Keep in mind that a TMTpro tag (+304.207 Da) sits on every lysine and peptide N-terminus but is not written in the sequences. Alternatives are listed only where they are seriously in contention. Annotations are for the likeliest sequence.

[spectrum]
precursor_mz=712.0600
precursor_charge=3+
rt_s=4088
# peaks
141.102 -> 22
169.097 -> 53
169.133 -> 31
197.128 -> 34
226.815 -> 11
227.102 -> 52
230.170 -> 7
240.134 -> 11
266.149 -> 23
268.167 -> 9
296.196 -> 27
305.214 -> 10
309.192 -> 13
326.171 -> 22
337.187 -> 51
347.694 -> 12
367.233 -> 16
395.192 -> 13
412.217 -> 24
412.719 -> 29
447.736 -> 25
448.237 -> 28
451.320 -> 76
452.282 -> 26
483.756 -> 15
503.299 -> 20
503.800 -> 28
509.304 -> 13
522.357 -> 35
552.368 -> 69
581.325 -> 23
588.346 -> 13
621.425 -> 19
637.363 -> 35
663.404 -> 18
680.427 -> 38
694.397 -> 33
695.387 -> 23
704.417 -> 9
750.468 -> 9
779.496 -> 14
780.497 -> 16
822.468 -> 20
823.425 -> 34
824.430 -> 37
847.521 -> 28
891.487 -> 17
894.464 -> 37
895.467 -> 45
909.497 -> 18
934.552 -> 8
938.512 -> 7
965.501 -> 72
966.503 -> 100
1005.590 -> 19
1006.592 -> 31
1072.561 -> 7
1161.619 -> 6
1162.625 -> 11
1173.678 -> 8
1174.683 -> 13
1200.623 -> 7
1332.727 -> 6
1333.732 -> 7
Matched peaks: y1 at 451.320; y2 at 522.357; y3 at 621.425; y4 at 750.468; y5 at 847.521; y6 at 934.552; b2 at 581.325; b4 at 822.468; b5 at 909.497; b6 at 1072.561; b7 at 1200.623; b5-H2O at 891.487; whole tag at 305.214
Proposed sequence: EFLQSYQSPEVAK
Estimated probability: 98%
Chemical formula: C85[13C]14H154N18[15N]4O29
Mass error: -1.0 ppm
Share of listed intensity explained: 17%
Probable co-eluting peptide: FGQGEAAPVVAPAPAPAPEVQTK (4+), giving b2 at 509.304; y2 at 552.368; b3 at 637.363; y3 at 680.427; y4 at 779.496; b5 at 823.425; b6 at 894.464; b7 at 965.501; y6 at 1005.590; b9 at 1161.619; y8 at 1173.678

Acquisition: Peptides were generated by digestion with trypsin. Acquisition was done on Orbitrap Fusion Lumos.